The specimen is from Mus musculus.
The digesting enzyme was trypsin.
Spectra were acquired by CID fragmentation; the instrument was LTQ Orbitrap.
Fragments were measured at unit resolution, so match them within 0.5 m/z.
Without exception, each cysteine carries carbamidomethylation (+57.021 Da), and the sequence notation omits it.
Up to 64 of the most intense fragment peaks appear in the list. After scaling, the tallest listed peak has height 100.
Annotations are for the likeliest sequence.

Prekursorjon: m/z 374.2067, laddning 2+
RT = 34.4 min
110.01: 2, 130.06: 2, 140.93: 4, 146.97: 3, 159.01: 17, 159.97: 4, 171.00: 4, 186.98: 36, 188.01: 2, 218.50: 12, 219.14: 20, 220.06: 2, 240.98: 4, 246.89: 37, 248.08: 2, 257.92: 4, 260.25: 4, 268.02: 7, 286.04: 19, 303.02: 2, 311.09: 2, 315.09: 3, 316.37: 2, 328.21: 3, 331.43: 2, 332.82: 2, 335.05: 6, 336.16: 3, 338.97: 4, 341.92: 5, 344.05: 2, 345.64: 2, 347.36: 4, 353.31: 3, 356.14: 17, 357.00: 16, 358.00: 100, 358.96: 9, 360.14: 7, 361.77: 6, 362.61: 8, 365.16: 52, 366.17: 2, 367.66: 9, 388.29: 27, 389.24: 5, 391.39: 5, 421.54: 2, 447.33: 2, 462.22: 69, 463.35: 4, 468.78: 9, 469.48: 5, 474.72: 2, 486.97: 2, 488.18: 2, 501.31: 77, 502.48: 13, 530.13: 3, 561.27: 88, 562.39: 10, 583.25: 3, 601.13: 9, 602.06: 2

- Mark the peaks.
  - 146.97: y1
- 260.25: y2
- 462.22: y4
- 561.27: y5
- 186.98: b2
- 286.04: b3
- 601.13: b6
- 130.06: y1-NH3
- 268.02: b3-H2O
- 583.25: b6-H2O
- 159.01: a2
- 365.16: precursor-H2O++
- 463.35: y4 isotope
- 562.39: y5 isotope
- 602.06: b6 isotope

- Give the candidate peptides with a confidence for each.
  DAVAMLK
Probability: 0.98

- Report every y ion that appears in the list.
  y1, y2, y4 and y5.

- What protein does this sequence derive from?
  Lysine-specific demethylase 3A (Kdm3a, Q6PCM1), residues 1308 to 1314.

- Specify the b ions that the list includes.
  b2, b3 and b6.